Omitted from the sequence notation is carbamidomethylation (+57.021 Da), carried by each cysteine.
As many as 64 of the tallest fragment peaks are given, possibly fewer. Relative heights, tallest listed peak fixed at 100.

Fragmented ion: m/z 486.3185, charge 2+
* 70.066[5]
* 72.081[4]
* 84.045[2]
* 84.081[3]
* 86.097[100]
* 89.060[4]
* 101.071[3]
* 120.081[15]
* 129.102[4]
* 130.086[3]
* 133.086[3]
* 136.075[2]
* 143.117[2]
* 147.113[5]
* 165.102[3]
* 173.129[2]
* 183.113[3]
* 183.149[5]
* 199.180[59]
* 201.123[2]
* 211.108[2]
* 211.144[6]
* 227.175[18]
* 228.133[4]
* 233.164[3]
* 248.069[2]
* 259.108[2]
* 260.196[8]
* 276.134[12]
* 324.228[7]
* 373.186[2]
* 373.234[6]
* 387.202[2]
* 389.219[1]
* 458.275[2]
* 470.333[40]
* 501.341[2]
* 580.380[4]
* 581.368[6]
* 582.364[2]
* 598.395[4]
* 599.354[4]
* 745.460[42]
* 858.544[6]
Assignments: 147.113 = y1, 260.196 = y2, 470.333 = y4, 598.395 = y5, 745.460 = y6, 373.234 = y6 2+, 858.544 = y7, 227.175 = b2, 599.354 = b5, 129.102 = y1-H2O, 130.086 = y1-NH3, 581.368 = y5-NH3, 199.180 = a2, 183.149 = PI-CO internal, 211.144 = PI internal, 276.134 = FQ internal, 324.228 = PIL internal, 373.186 = FQP internal, 389.219 = LFQ internal, 70.066 = imm. P, 84.045 = imm. Q-NH3, 84.081 = imm. K-NH3, 86.097 = imm. L/I, 101.071 = imm. Q, 120.081 = imm. F
Likeliest peptide: LLFQPILK (99%)
Mods: none; Chemical formula: C49H82N10O10; Mass error: +0.9 ppm; Intensity explained: 88%; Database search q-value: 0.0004; Protein: Leucine-rich PPR motif-containing protein, mitochondrial (NEZAVI_LOCUS12361, A0A9P0HKJ4); Residues: 1213-1220

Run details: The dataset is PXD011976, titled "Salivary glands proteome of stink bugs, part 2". Biological source: Nezara viridula. The proteins underwent trypsin digestion. Acquisition was done on Q Exactive Plus.